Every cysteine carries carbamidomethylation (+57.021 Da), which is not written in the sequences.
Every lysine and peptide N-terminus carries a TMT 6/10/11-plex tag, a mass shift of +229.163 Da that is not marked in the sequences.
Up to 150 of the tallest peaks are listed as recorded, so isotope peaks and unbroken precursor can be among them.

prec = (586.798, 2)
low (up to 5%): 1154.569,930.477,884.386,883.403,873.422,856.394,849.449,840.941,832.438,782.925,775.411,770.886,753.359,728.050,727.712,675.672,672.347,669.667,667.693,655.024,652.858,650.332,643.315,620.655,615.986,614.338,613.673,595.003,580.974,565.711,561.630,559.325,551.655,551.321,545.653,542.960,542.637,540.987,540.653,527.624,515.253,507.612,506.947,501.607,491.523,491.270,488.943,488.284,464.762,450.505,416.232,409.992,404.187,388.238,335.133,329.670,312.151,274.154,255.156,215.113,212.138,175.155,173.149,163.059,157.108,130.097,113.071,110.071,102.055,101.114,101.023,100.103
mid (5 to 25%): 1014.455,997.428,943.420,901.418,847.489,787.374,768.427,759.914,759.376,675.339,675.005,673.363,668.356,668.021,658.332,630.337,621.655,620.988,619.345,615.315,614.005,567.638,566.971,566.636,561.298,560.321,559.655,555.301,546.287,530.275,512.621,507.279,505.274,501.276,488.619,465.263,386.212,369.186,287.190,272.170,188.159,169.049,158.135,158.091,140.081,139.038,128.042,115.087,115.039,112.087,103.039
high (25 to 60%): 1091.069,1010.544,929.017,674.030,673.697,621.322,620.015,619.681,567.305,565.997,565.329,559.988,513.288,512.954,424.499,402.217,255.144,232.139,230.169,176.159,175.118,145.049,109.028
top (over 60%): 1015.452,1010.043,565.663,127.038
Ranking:
* GDQQENPR	0.90
Monoisotopic mass: 1171.5785 Da
Explained intensity: 17%
Backbone bonds with an ion: 7 of 7
Observed mass: 1171.581 Da
Stretches of unproven order: none
Peaks accounted for: 102.055 (imm E), 112.087 (imm R-NH3), 157.108 (y1-H2O), 158.091 (y1-NH3), 175.118 (y1), 230.169 (tag ion), 255.144 (y2-NH3), 272.170 (y2), 287.190 (b1), 369.186 (y3-NH3), 386.212 (y3), 402.217 (b2), 515.253 (y4), 530.275 (b3), 630.337 (a4), 643.315 (y5), 658.332 (b4), 753.359 (y6-H2O), 759.376 (a5), 787.374 (b5), 873.422 (a6), 883.403 (b6-H2O), 884.386 (b6-NH3), 901.418 (b6)

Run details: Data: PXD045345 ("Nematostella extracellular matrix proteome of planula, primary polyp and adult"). The analysed material came from Nematostella vectensis. Experimental condition: material: decellularized mesoglea (extracellular matrix). Proteolytic enzyme: trypsin. These spectra were measured on Q Exactive.